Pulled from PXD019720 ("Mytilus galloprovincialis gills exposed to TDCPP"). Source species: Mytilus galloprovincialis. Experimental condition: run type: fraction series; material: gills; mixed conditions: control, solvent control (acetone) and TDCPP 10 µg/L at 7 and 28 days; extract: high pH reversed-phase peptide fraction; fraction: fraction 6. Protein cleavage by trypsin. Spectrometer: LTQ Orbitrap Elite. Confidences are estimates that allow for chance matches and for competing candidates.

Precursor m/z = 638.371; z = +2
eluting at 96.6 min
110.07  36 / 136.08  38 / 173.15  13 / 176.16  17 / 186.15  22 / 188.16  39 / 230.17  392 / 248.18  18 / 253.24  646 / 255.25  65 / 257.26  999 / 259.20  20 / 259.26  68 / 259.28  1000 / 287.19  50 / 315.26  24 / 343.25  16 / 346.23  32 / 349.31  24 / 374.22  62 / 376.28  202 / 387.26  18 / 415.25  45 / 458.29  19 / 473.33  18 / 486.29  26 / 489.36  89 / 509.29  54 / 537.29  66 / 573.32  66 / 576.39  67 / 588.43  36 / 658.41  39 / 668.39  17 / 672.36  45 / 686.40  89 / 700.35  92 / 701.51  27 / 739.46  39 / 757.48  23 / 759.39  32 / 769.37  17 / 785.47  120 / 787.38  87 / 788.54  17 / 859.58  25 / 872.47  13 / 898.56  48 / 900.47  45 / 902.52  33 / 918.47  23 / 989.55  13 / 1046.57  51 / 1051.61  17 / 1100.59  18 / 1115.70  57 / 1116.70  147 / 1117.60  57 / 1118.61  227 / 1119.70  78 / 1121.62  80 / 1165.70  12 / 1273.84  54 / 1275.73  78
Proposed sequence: [TMT6plex]-GSYYSLK[TMT6plex] 0.99
Modified residues: a TMT 6/10/11-plex tag on the N-terminus and a TMT 6/10/11-plex tag on K7 | Theoretical neutral mass: 1274.7276 Da | Order not fixed by the main ion series: none
Assigned peaks:
- 230.17: intact tag
- 376.28: y(1)
- 700.35: b(4)
- 489.36: y(2)
- 787.38: b(5)
- 1275.73: precursor
- 576.39: y(3)
- 537.29: b(3)
- 374.22: b(2)
- 509.29: a(3)
- 287.19: b(1)
- 672.36: a(4)
- 900.47: b(6)
- 739.46: y(4)
- 136.08: Imm-Y
- 902.52: y(5)
- 346.23: a(2)
- 759.39: a(5)
- 259.20: a(1)
- 769.37: b(5)-H2O
- 872.47: a(6)
- 989.55: y(6)